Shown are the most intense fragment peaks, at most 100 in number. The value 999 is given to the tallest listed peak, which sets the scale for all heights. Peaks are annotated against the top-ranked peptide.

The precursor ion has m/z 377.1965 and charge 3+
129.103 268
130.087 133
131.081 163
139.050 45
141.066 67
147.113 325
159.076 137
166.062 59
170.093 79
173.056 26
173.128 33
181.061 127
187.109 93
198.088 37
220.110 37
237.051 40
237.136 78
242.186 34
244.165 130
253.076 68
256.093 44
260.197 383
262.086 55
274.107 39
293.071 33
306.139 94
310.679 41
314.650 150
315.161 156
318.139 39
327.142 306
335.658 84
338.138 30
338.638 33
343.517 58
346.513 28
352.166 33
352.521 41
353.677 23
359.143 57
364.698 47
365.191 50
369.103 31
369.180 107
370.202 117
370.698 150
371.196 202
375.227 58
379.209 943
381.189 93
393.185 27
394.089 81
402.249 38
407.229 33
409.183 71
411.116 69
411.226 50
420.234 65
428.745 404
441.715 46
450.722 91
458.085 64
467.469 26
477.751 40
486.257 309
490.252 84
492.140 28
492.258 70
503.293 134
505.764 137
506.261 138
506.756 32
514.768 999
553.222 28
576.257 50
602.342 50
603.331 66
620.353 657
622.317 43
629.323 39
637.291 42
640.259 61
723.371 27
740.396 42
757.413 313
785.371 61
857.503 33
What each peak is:
- y9²⁺, 514.77
- y6²⁺, 379.21
- y5, 620.35
- y7²⁺, 428.75
- y1, 147.11
- y6, 757.41
- y8²⁺, 486.26
- y1-H2O, 129.10
- p-H2O³⁺, 371.20
- a2, 131.08
- y6-NH3²⁺, 370.70
- y9-NH3²⁺, 506.26
- b2, 159.08
- y9-H2O²⁺, 505.76
- y1-NH3, 130.09
- y2, 244.17
- internal VH, 237.14
- internal GDVH, 409.18
- b2-H2O, 141.07
- y5-NH3, 603.33
- y7-NH3²⁺, 420.23
- y9³⁺, 343.52
- b3-H2O, 256.09
- y5²⁺, 310.68
- b3, 274.11
- y3, 407.23
- internal GD, 173.06
Putative IDs:
#1 TGDVHGRYPK, secure
Elemental formula: C49H76N16O15; Calculated monoisotopic mass: 1128.5676 Da; Mass error: +0.1 ppm; Cleavages seen: 8 of 9; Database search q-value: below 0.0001; Neutral mass: 1128.568 Da; Residues the ladder does not order: G6-R7

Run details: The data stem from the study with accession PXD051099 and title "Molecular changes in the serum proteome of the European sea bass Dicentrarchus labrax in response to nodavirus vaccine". In terms of species, the sample is from Dicentrarchus labrax. Experimental condition: material: blood serum. The protease here was trypsin. The mass spectrometer used for acquisition was Orbitrap Exploris 480.